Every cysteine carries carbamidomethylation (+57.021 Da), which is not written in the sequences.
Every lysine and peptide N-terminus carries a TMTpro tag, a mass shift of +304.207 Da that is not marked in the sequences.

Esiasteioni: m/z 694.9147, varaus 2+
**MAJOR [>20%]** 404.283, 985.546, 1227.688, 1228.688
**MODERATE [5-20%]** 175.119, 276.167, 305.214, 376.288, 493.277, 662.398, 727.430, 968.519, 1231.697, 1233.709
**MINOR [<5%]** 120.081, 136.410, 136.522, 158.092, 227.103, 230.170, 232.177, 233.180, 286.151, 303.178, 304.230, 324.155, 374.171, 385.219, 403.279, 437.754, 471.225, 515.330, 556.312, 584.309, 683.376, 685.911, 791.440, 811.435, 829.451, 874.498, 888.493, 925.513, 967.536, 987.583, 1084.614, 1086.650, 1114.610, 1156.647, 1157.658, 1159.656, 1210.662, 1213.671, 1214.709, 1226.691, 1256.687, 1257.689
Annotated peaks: 175.12 = y1 +R | 303.18 = y2 +Q | 515.33 = y4 +LV | 662.40 = y5 +F | 791.44 = y6 +E | 888.49 = y7 +P | 985.55 = y8 +P | 493.28 = y8^2+ | 404.28 = b1 +V | 727.43 = b4 +PPE | 874.50 = b5 +F | 987.58 = b6 +L | 1086.65 = b7 +V | 1214.71 = b8 +Q | 158.09 = y1-NH3 | 286.15 = y2-NH3 | 385.22 = y3-NH3 | 967.54 = y8-H2O | 968.52 = y8-NH3 | 376.29 = a1 | 685.91 = parent-H2O^2+ | 227.10 = internal-PE | 324.16 = internal-PPE | 374.17 = internal-PEF | 471.23 = internal-PPEF | 584.31 = internal-PPEFL | 683.38 = internal-PPEFLV | 120.08 = immonium F | 305.21 = cleaved tag
Best match: VPPEFLVQR
Chance of being right: 99%
Next best: none
PTMs: only the fixed ones
Molecular formula: C59[13C]7H106N14[15N]2O16
Calculated mass: 1387.8148 Da
Error: +0.0 ppm
Intensity explained: 65%
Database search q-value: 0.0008
Protein's organism: Mus musculus
Order taken from the database: none

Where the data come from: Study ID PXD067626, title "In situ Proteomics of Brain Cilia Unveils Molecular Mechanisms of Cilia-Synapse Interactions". The sample originates from Mus musculus. Conditions of this sample: extract: streptavidin-enriched biotinylated proteins; fraction: fraction 8. The digesting enzyme was trypsin. Which fragmentation method? HCD.